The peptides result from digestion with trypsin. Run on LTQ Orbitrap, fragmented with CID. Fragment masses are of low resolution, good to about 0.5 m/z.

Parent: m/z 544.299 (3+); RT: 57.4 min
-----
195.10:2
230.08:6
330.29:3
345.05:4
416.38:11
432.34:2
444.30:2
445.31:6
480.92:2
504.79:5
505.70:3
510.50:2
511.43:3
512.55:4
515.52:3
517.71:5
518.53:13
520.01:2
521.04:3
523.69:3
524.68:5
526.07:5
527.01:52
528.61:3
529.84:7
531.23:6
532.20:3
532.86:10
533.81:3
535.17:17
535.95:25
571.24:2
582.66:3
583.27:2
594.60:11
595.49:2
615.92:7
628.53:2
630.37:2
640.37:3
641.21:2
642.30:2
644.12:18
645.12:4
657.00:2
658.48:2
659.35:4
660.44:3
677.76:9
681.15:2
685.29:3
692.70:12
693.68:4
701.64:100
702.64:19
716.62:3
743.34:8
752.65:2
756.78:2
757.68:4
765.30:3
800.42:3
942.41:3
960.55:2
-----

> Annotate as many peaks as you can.
432.34 -> y3 | 531.23 -> y4 | 659.35 -> y5 | 416.38 -> y7++ | 960.55 -> y8 | 480.92 -> y8++ | 594.60 -> y10++ | 644.12 -> y11++ | 701.64 -> y12++ | 230.08 -> b2 | 345.05 -> b3 | 444.30 -> b4 | 800.42 -> b7 | 535.95 -> y9-H2O++

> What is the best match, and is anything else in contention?
TQDVVKEGDKVWVK
Probability: 99%

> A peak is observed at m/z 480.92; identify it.
Assignment for m/z 480.92: y8++, i.e. the last 8 residues (EGDKVWVK), charge 2+.

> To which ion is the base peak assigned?
m/z 701.64 is assigned as y12++, that is, the last 12 residues (DVVKEGDKVWVK), charge 2+.